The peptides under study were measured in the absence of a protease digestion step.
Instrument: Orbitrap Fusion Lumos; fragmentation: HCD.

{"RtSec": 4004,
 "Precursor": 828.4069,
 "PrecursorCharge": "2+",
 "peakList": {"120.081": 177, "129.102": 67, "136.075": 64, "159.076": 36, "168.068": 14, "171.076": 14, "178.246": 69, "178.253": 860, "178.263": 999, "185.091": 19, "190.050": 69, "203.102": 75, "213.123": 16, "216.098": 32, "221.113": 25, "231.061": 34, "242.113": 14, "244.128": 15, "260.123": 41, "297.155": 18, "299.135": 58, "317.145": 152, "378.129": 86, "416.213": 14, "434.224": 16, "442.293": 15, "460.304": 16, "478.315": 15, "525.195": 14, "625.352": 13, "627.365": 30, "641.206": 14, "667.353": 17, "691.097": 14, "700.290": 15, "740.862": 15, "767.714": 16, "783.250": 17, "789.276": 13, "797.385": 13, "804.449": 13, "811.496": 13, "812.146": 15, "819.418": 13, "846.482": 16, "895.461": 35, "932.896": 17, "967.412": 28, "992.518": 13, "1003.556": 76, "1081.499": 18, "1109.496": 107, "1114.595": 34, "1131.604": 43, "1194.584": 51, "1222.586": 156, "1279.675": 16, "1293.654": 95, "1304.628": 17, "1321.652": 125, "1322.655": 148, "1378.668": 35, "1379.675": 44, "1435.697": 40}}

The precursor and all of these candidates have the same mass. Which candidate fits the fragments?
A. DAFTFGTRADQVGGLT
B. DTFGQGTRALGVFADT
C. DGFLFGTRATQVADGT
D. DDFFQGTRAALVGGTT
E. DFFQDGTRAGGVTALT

D, namely DDFFQGTRAALVGGTT. Number of matched b and y ions: 1 for A, 0 for B, 2 for C, 13 for D and 2 for E.

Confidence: 99%
Explained peaks:
y2	221.113
y5	434.224
y11	1003.556
y12	1131.604
b2	231.061
b3	378.129
b4	525.195
b8	967.412
b10	1109.496
b11	1222.586
b12	1321.652
b13	1378.668
b14	1435.697
y2-18	203.102
y3-18	260.123
y4-18	317.145
y5-18	416.213
y12-17	1114.595
b12-17	1304.628
a10	1081.499
a11	1194.584
a12	1293.654
GGT internal	216.098
Imm-F	120.081
b12 isotope	1322.655
b13 isotope	1379.675